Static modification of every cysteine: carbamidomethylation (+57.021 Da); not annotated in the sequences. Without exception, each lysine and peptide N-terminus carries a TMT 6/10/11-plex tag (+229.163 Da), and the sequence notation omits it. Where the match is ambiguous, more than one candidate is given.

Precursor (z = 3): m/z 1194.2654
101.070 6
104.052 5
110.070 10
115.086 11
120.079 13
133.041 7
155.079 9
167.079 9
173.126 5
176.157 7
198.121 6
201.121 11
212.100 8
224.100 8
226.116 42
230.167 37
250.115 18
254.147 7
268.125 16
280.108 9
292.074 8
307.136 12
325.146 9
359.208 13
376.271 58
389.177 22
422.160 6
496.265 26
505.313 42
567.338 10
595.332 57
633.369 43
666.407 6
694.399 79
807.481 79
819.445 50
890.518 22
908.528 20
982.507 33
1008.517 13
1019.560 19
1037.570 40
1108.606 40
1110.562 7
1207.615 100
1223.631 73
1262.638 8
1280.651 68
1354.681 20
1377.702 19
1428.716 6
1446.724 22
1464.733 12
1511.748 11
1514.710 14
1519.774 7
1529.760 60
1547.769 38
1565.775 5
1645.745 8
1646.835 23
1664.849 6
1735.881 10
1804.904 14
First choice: EHVVITEADGPSTVASLMCFPQYWQEK - 99%
PTMs: only the fixed ones | Formula: C155[13C]8H248N36[15N]2O48S2 | Monoisotopic mass: 3579.7784 Da | Precursor error: -1.1 ppm | Bonds covered: 25 of 26 | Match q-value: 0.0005 | From protein: Pyridoxal-dependent decarboxylase domain-containing protein 1 (NEMVEDRAFT_v1g222446, A7T539) | Protein positions: 143-169 | Organism: Nematostella vectensis | Observed mass: 3579.774 Da
Marked peaks: y7 = 1207.615 | b5 = 807.481 | b4 = 694.399 | b9 = 1223.631 | b10 = 1280.651 | y1 = 376.271 | b3 = 595.332 | y4 = 819.445 | y3 = 633.369 | y2 = 505.313 | PQ internal = 226.116 | b8 = 1108.606 | b7 = 1037.570 | b13-H2O = 1547.769 | intact tag = 230.167 | y5 = 982.507 | b2 = 496.265 | b14-H2O = 1646.835 | PQY internal = 389.177 | b6-H2O = 890.518 | b12-H2O = 1446.724 | b6 = 908.528 | y8 = 1354.681 | b7-H2O = 1019.560 | b11 = 1377.702 | y9 = 1514.710 | b16-H2O = 1804.904 | b1 = 359.208 | imm F = 120.079 | b12 = 1464.733 | TV internal = 201.121 | imm H = 110.070 | b15 = 1735.881 | a3 = 567.338 | GP internal = 155.079 | MC internal = 292.074 | b10-H2O = 1262.638 | y10 = 1645.745 | y6 = 1110.562 | imm C(cam) = 133.041 | PQ-CO internal = 198.121 | a4 = 666.407 | imm Q = 101.070 | b14 = 1664.849 | TV-CO internal = 173.126 | b13 = 1565.775 | imm M = 104.052

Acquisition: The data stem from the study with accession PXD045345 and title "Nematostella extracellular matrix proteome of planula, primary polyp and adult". The analysed material came from Nematostella vectensis. Sample conditions: material: decellularized mesoglea (extracellular matrix). Digestion: trypsin. The spectra were recorded on Q Exactive.